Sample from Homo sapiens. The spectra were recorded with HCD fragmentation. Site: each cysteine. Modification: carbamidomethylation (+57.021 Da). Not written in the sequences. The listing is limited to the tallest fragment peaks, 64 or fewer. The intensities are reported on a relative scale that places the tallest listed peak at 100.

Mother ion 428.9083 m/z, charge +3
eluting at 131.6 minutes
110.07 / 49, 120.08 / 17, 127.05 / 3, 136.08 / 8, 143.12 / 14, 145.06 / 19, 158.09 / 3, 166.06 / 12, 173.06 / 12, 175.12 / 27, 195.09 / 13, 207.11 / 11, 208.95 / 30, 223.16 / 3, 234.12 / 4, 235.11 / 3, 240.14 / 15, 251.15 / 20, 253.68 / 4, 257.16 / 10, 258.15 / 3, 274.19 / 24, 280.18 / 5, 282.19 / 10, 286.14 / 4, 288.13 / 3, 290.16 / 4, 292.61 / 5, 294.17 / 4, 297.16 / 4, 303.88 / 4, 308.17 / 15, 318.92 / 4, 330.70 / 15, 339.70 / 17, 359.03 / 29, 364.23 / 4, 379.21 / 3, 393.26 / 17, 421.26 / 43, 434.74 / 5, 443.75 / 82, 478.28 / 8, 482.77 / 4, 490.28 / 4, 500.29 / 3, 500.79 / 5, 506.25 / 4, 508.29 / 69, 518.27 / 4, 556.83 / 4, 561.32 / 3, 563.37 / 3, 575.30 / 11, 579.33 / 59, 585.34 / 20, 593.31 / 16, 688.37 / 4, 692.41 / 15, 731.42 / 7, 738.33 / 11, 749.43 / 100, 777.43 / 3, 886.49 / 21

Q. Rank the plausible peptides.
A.
- N[Deamidated]GLIHGIASFVR (prob. 0.99)

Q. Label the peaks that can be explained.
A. 175.12 y1+ | 274.19 y2+ | 421.26 y3+ | 508.29 y4+ | 579.33 y5+ | 692.41 y6+ | 749.43 y7+ | 886.49 y8+ | 443.75 y8++ | 500.29 y9++ | 556.83 y10++ | 585.34 y11++ | 173.06 b2+ | 286.14 b3+ | 593.31 b6+ | 297.16 b6++ | 777.43 b8+ | 158.09 y1-NH3+ | 257.16 y2-NH3+ | 490.28 y4-H2O+ | 561.32 y5-H2O+ | 731.42 y7-H2O+ | 434.74 y8-H2O++ | 518.27 b5-H2O+ | 575.30 b6-H2O+ | 688.37 b7-H2O+ | 145.06 a2+ | 258.15 a3+ | 195.09 internal-HG | 207.11 internal-SF-CO | 223.16 internal-IH-CO | 235.11 internal-SF | 251.15 internal-IH | 308.17 internal-IHG | 364.23 internal-LIH | 379.21 internal-HGIA | 110.07 immonium H | 120.08 immonium F

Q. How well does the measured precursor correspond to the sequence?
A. The calculated m/z equals 428.9068; accordingly, the error equals +3.5 ppm.

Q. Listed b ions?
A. b2, b3, b6 and b8.